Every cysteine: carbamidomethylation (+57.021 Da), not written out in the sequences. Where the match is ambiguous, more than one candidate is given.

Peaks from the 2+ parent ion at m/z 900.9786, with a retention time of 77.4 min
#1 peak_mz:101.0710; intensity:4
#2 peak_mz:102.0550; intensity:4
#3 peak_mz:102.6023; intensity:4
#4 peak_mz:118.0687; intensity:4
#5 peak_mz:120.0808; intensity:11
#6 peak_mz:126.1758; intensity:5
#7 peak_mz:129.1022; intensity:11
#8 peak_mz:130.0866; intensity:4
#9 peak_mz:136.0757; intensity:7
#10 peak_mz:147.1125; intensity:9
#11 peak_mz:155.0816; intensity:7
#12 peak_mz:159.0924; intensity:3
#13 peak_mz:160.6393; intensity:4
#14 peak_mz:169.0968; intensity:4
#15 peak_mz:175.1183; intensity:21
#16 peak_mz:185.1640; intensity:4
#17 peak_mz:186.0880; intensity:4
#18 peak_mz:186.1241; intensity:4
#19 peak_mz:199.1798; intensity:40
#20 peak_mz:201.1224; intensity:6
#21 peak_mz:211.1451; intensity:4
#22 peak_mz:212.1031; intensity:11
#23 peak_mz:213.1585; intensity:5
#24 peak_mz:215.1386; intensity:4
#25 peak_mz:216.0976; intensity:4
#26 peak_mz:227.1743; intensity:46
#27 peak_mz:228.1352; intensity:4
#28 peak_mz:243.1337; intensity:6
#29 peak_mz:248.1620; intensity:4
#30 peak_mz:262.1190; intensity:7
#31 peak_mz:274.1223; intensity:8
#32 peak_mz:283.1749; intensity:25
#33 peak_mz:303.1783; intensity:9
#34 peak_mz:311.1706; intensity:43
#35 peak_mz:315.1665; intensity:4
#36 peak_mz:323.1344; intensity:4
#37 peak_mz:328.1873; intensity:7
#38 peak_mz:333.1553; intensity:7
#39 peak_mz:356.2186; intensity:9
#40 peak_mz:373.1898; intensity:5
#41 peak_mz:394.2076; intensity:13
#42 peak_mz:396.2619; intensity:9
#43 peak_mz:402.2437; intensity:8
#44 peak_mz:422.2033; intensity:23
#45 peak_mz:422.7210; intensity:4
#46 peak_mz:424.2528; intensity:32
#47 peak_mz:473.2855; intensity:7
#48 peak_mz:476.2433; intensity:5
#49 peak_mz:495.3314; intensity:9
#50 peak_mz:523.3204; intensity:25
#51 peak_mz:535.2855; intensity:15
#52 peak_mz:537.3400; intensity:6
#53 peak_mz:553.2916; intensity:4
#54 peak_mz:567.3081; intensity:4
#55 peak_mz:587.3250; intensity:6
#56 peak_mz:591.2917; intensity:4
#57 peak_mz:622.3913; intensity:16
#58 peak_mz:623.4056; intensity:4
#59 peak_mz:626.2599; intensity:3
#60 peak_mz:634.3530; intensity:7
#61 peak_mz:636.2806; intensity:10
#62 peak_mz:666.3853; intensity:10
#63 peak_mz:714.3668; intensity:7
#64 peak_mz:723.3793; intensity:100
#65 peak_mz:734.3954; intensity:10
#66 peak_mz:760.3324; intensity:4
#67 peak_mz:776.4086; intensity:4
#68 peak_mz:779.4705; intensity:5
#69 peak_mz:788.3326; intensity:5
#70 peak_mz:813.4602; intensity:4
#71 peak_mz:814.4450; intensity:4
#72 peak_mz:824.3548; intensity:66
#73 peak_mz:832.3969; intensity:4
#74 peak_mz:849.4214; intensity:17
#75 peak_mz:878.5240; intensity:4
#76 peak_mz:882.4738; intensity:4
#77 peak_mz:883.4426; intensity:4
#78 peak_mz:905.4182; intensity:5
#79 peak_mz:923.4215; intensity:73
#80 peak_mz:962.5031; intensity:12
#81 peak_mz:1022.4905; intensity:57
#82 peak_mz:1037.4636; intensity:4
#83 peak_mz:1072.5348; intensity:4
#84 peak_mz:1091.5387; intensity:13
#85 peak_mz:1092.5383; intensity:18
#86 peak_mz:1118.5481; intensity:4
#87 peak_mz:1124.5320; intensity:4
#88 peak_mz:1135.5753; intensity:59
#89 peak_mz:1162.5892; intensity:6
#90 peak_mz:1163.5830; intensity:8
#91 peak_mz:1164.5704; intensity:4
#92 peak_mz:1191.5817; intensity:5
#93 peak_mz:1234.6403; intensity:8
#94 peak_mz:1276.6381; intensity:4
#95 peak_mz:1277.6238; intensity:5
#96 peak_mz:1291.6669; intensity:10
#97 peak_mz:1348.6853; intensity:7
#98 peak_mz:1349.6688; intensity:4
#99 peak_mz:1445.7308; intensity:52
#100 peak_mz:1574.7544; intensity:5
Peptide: LLEPGGVLVVTSCNNTK 99%
Modifications: only the fixed ones
Formula: C77H133N21O26S
Calculated monoisotopic mass: 1799.9451 Da
Share of listed intensity explained: 63%
Backbone bonds with an ion: 13 of 16
Measured neutral mass: 1799.943 Da
Residues whose order the peaks leave open: T11-S12
Marked peaks:
102.06 → imm(E)
129.10 → y1-18
130.09 → y1-17
147.11 → y1
155.08 → int(PG)
185.16 → int(VL-28)
199.18 → a2
201.12 → int(VT)
212.10 → int(PGG)
213.16 → int(VL)
215.14 → int(LE-28)
216.10 → int(NT)
227.17 → b2
243.13 → int(LE)
248.16 → y2
311.17 → int(PGGV)
356.22 → b3
424.25 → int(PGGVL)
476.24 → y4
523.32 → int(PGGVLV)
567.31 → b6
636.28 → y5
666.39 → b7
714.37 → y14-18^2+
723.38 → y14^2+
779.47 → b8
824.35 → y7
878.52 → b9
905.42 → y8-18
923.42 → y8
1022.49 → y9
1118.55 → y10-17
1135.58 → y10
1234.64 → y11
1291.67 → y12
1348.69 → y13
1445.73 → y14
1574.75 → y15

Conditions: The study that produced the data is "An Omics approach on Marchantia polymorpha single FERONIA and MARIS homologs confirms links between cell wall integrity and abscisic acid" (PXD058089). The sample was sourced from Marchantia polymorpha. Experimental condition: run type: fraction series; material: thallus with rhizoids; pooled conditions: Tak-1, Tak-2, Mpfer-1, Mpmri-1; extract: strong cation exchange fractionation; fraction: SCX fraction 6. For digestion, trypsin was used. Fragmentation by HCD; spectra measured on Q Exactive Plus.